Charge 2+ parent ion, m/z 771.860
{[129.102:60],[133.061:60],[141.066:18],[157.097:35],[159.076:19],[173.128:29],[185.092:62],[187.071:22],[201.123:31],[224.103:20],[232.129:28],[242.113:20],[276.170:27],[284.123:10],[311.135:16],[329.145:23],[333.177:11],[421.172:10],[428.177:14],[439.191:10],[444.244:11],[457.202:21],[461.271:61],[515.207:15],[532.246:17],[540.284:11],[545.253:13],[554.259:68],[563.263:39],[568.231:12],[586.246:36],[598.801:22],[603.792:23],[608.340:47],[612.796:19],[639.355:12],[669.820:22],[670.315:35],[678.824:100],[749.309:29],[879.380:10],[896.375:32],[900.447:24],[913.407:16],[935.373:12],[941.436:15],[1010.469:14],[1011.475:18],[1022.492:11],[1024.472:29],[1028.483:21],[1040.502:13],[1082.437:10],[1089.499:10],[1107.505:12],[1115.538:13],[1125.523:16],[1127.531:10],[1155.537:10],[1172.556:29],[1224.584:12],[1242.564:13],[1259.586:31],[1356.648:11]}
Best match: ADPSGSQEYFKTVN - secure
Mods: none | Formula: C67H99N17O25 | From protein: thioredoxin-dependent peroxiredoxin (LOC103507521, A0A1S4E9G9) | Position in protein: 182-195 | Protein's organism: Diaphorina citri | Neutral mass: 1541.705 Da
Assigned peaks:
{[129.102:60] ?,[133.061:60] y1,[141.066:18] ?,[157.097:35] PS-28 internal,[159.076:19] a2,[173.128:29] TV-28 internal,[185.092:62] PS internal,[187.071:22] b2,[201.123:31] TV internal,[224.103:20] PSG-18 internal,[232.129:28] y2,[242.113:20] PSG internal,[276.170:27] FK internal,[284.123:10] b3,[311.135:16] ?,[329.145:23] PSGS internal,[333.177:11] y3,[421.172:10] QEY internal,[428.177:14] b5,[439.191:10] ?,[444.244:11] y4-17,[457.202:21] PSGSQ internal,[461.271:61] y4,[515.207:15] b6,[532.246:17] ?,[540.284:11] YFKT internal,[545.253:13] ?,[554.259:68] ?,[563.263:39] ?,[568.231:12] ?,[586.246:36] PSGSQE internal,[598.801:22] ?,[603.792:23] ?,[608.340:47] y5,[612.796:19] ?,[639.355:12] ?,[669.820:22] y12-18^2,[670.315:35] y12-17^2,[678.824:100] y12^2,[749.309:29] ?,[879.380:10] ?,[896.375:32] ?,[900.447:24] y7,[913.407:16] ?,[935.373:12] b9,[941.436:15] ?,[1010.469:14] ?,[1011.475:18] y8-17,[1022.492:11] ?,[1024.472:29] ?,[1028.483:21] ?,[1040.502:13] ?,[1082.437:10] b10,[1089.499:10] ?,[1107.505:12] ?,[1115.538:13] y9,[1125.523:16] ?,[1127.531:10] ?,[1155.537:10] y10-17,[1172.556:29] y10,[1224.584:12] ?,[1242.564:13] y11-17,[1259.586:31] y11,[1356.648:11] y12}

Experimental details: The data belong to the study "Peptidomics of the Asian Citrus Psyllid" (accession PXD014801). Sample: Diaphorina citri. The peptides were analyzed without enzymatic digestion. The instrument was Orbitrap Fusion Lumos.